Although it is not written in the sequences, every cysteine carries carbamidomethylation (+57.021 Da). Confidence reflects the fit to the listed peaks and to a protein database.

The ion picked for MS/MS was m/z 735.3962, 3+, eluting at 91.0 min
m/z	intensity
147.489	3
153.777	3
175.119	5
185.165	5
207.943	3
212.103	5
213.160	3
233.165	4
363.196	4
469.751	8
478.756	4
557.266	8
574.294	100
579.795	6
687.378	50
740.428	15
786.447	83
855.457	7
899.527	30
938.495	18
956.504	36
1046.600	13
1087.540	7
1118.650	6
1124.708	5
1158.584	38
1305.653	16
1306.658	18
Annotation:
175.119 y1+ +R
363.196 y3+ +ST
574.294 y5+ +PN
687.378 y6+ +I
786.447 y7+ +V
899.527 y8+ +L
1046.600 y9+ +F
740.428 b7+
855.457 b8+ +D
956.504 b9+ +T
478.756 b9++
1087.540 b10+ +M
1158.584 b11+ +A
579.795 b11++
1305.653 b12+ +F
557.266 y5-NH3+
938.495 b9-H2O+
469.751 b9-H2O++
185.165 internal LV-CO
212.103 internal PN
213.160 internal LV
1306.658 b12+ M+1
Interpretation: KGQVDLVDTMAFLVIPNSTR
Posterior probability: 99%
Calculated monoisotopic mass: 2203.1671 Da
Precursor error: -0.1 ppm
Matched intensity: 95%
Backbone bonds with an ion: 11 of 19
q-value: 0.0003
Source protein: Titin (Ttn, A2ASS6)
Residues: 20440-20459
Neutral mass: 2203.167 Da
Order taken from the database: K1-V7, P16-N17, S18-T19

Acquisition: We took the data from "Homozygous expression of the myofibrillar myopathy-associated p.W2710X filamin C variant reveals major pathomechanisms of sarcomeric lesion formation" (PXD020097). Taxon: Mus musculus. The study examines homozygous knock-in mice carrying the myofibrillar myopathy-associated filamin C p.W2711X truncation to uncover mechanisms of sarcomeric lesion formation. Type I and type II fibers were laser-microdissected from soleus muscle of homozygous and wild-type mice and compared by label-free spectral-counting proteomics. The sample: material: soleus muscle fiber sarcoplasm, laser-microdissected; extract: tryptic digest. enzyme=trypsin. Data were collected on Q Exactive.